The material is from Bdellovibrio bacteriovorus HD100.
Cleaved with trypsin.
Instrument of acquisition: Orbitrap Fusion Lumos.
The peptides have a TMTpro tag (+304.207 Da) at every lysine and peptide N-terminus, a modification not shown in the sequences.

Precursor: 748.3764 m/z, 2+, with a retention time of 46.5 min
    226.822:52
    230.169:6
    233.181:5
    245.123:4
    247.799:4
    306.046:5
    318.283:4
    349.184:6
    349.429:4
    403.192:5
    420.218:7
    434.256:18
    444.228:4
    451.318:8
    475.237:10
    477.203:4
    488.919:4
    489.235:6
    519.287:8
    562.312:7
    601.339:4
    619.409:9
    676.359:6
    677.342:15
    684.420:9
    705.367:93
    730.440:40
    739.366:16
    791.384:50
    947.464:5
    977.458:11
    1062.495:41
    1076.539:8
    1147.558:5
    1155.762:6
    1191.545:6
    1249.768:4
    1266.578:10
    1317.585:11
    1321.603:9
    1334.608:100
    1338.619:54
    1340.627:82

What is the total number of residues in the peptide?
Residues: 11.

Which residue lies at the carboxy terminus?
Arginine, symbol R.

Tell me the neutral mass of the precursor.
(m/z − 1.00728) × 2 = 1494.738 Da.

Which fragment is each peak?
245.123 y2-NH3; 349.184 y3; 403.192 y4-NH3; 420.218 y4; 434.256 b1; 519.287 y5; 562.312 b3; 676.359 b4; 705.367 y6; 739.366 prec-H2O(2+); 791.384 b5; 977.458 b6; 1062.495 y10; 1076.539 b7; 1147.558 b8

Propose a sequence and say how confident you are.
EGANDWVASSR
Certainty: very high, 99%

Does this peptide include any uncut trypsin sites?
The peptide contains none.

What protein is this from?
Uncharacterized protein (Bd0114, Q6MRH0), residues 99 to 109.

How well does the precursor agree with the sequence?
From the calculated m/z, 748.3767, an error of -0.3 ppm follows.

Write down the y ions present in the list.
y3, y4, y5, y6 and y10.